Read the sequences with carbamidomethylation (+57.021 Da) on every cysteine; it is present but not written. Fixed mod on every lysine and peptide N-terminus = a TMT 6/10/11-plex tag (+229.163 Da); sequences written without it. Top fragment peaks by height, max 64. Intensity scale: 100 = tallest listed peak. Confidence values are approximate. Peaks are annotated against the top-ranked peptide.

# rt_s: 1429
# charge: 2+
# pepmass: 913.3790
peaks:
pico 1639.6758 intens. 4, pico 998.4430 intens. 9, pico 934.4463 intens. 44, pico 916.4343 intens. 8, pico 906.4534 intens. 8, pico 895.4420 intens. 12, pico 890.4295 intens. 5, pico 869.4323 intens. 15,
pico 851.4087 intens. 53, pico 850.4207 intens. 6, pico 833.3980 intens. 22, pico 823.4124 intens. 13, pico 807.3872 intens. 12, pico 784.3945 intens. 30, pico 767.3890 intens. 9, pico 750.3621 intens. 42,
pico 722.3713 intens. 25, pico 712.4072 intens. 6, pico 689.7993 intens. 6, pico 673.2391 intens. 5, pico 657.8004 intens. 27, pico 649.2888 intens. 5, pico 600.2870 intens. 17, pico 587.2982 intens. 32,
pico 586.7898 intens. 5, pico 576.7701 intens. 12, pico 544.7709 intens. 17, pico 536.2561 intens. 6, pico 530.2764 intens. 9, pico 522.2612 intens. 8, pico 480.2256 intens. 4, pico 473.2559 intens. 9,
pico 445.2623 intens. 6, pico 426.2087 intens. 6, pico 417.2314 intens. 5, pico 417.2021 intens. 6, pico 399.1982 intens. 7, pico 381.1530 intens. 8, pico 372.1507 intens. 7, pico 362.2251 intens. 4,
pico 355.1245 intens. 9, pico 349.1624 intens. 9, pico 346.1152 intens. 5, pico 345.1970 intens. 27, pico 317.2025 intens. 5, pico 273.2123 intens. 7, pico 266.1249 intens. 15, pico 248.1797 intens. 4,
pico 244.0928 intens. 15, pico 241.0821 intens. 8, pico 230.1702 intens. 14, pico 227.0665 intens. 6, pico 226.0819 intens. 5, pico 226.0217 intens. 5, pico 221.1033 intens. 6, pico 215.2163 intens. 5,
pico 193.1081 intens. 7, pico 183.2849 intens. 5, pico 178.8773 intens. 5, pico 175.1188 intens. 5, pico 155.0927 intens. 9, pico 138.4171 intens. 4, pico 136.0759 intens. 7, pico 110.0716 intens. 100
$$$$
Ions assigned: b1 345.1970, b2 473.2559, b3 530.2764, b4 587.2982, b5 750.3621, b6 851.4087, b7 998.4430, b10(2+) 689.7993, y6-18 673.2391, b6-18 833.3980, b7-64 934.4463, a1 317.2025, a2 445.2623, a5 722.3713, a6 823.4124, internal QD 244.0928, internal HQ 266.1249, internal QDQ 372.1507, internal HQD 381.1530, Imm-H 110.0716, Imm-Y 136.0759, intact tag 230.1702
ID: DQGGYTM(ox)HQDQEGD (99%)
Mods: oxidation on M7
Formula: C70[13C]4H109N20[15N]O31S
Share of listed intensity explained: 58%
Bonds covered: 8 of 13
Residues the ladder does not order: H8-D10, Q11-D14

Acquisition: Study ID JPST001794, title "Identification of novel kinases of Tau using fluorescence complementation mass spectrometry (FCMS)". The biological source of the sample is Homo sapiens. Enzymatic digestion was performed using trypsin.